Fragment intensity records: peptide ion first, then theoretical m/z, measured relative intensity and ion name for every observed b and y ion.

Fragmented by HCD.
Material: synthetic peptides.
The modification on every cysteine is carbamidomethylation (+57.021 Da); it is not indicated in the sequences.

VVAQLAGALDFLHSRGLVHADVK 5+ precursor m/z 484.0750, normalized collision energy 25
147.113[6] "y1"
199.144[16] "b2"
246.181[37] "y2"
270.181[4] "b3"
398.240[28] "b4"
493.612[11] "y13^3+"
511.324[35] "b5"
531.955[35] "y14^3+"
541.309[8] "y10^2+"
569.649[30] "y15^3+"
593.328[11] "y16^3+"
609.839[18] "y11^2+"
612.336[100] "y17^3+"
636.015[41] "y18^3+"
666.381[13] "y12^2+"
673.709[17] "y19^3+"
739.915[11] "y13^2+"
797.428[19] "y14^2+"
853.970[13] "y15^2+"
918.000[8] "y17^2+"

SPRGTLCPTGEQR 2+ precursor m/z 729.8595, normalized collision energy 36
175.119[39] "y1"
303.178[100] "y2"
612.346[28] "b6"
687.342[46] "y6"
772.377[41] "b7"
847.373[43] "y7"
960.457[35] "y8"
1118.526[64] "y10"
1156.542[35] "b11"

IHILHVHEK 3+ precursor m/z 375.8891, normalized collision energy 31
147.113[24] "y1"
207.111[8] "y3^2+"
251.150[100] "b2"
256.645[9] "y4^2+"
276.155[16] "y2"
307.692[4] "b5^2+"
325.174[30] "y5^2+"
364.234[41] "b3"
381.716[19] "y6^2+"
413.214[55] "y3"
425.756[1] "b7^2+"
438.259[16] "y7^2+"
477.318[6] "b4"
506.788[44] "y8^2+"
512.283[32] "y4"
614.377[4] "b5"
649.342[31] "y5"
713.446[2] "b6"
762.426[41] "y6"
875.510[10] "y7"

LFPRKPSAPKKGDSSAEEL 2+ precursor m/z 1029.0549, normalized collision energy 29
642.409[20] "b5"
711.914[18] "b13^2+"
755.430[17] "b14^2+"
834.465[21] "b16^2+"
897.531[27] "b8"
898.979[100] "y17^2+"
898.986[100] "b17^2+"
935.432[12] "y9"
963.508[67] "b18^2+"
972.513[26] "y18^2+"
1122.678[16] "b10"
1250.773[18] "b11"
1415.701[13] "y14"
1422.822[10] "b13"

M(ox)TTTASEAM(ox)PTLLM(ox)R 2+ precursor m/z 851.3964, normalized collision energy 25
175.119[7] "y1"
249.090[38] "b2"
322.154[11] "y2"
350.138[8] "b3"
435.238[21] "y3"
447.233[1] "y7^2+"
451.186[7] "b4"
482.751[1] "y8^2+"
522.223[12] "b5"
548.323[9] "y4"
590.789[2] "y10^2+"
609.255[4] "b6"
626.307[1] "y11^2+"
649.370[2] "y5"
676.831[2] "y12^2+"
727.355[6] "y13^2+"
738.297[6] "b7"
746.423[100] "y6"
777.879[1] "y14^2+"
809.335[10] "b8"
893.458[30] "y7"
956.370[16] "b9"
964.495[39] "y8"
1093.538[23] "y9"
1154.470[2] "b11"
1180.570[62] "y10"
1251.607[29] "y11"
1267.554[3] "b12"
1352.655[24] "y12"
1380.639[2] "b13"
1453.703[14] "y13"
1527.674[1] "b14"
1554.750[1] "y14"

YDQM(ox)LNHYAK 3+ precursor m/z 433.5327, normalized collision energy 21
147.113[7] "y1"
218.150[2] "y2"
259.640[4] "y4^2+"
279.098[20] "b2"
316.661[2] "y5^2+"
373.203[3] "y6^2+"
381.213[5] "y3"
446.721[12] "y7^2+"
510.750[38] "y8^2+"
518.272[4] "y4"
568.264[100] "y9^2+"
576.743[2] "b9^2+"
632.315[3] "y5"
745.399[3] "y6"
892.435[2] "y7"

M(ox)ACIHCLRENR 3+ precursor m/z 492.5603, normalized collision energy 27
175.119[2] "y1"
219.080[11] "b2"
287.656[1] "y4^2+"
289.162[7] "y2"
344.198[1] "y5^2+"
379.110[9] "b3"
418.204[1] "y3"
424.214[15] "y6^2+"
492.743[56] "y7^2+"
549.285[41] "y8^2+"
594.260[4] "b9^2+"
629.301[100] "y9^2+"
651.281[1] "b10^2+"
664.819[43] "y10^2+"